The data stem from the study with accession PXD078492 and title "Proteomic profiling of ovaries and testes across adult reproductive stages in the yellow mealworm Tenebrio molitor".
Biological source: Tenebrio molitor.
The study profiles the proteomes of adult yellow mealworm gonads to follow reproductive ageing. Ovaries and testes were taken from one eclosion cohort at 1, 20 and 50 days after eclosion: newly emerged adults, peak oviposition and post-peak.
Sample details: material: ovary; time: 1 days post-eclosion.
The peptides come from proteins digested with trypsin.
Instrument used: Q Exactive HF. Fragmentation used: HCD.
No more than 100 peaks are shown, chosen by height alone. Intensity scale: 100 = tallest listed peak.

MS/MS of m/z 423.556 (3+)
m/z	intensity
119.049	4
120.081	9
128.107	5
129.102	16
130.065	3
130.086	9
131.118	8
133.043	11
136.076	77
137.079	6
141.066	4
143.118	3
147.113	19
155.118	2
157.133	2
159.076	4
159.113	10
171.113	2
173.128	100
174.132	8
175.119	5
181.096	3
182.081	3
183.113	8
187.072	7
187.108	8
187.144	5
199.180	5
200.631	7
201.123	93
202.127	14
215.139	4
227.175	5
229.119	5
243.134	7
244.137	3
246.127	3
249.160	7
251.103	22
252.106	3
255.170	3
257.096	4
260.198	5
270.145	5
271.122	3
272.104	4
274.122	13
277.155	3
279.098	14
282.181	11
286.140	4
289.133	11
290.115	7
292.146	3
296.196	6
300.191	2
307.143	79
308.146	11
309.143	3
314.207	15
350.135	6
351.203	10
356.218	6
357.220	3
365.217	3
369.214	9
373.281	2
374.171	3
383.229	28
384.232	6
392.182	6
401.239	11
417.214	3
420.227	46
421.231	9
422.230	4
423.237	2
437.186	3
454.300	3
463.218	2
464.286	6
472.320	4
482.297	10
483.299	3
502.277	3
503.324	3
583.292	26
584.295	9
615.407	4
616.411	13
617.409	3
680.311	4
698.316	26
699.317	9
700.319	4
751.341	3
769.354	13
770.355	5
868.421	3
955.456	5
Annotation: 147.113: y1; 307.143: y2; 420.227: y3; 583.292: y4; 292.146: y4^2+; 698.316: y5; 769.354: y6; 868.421: y7; 955.456: y8; 201.123: b2; 314.207: b3; 401.239: b4; 129.102: y1-H2O; 130.086: y1-NH3; 289.133: y2-H2O; 290.115: y2-NH3; 680.311: y5-H2O; 751.341: y6-H2O; 183.113: b2-H2O; 296.196: b3-H2O; 383.229: b4-H2O; 482.297: b5-H2O; 173.128: a2; 143.118: internal-VA-CO; 159.076: internal-AD-CO; 159.113: internal-SV-CO; 171.113: internal-VA; 187.072: internal-AD; 187.108: internal-SV; 199.180: internal-IL-CO; 227.175: internal-IL; 246.127: internal-LC(+57.02)-CO; 249.160: internal-YL-CO; 251.103: internal-DY-CO; 274.122: internal-LC(+57.02); 277.155: internal-YL; 279.098: internal-DY; 282.181: internal-LSV-H2O; 286.140: internal-VAD; 300.191: internal-LSV; 350.135: internal-ADY; 392.182: internal-DYL; 437.186: internal-YLC(+57.02); 463.218: internal-ADYL; 133.043: imm. C(cam); 136.076: imm. Y; 137.079: imm. Y isotope; 174.132: a2 isotope; 202.127: b2 isotope; 252.106: internal-DY-CO isotope; 308.146: y2 isotope; 384.232: b4-H2O isotope; 421.231: y3 isotope; 422.230: y3 2nd isotope; 483.299: b5-H2O isotope; 584.295: y4 isotope; 699.317: y5 isotope; 700.319: y5 2nd isotope; 770.355: y6 isotope
Best match: SILSVADYLC(+57.02)K 99%
Formula: C56H93N13O18S | Calculated monoisotopic mass: 1267.6482 Da | Intensity explained: 82% | Backbone bonds with an ion: 9 of 10 | Observed mass: 1267.646 Da | Residues whose order the peaks leave open: S1-I2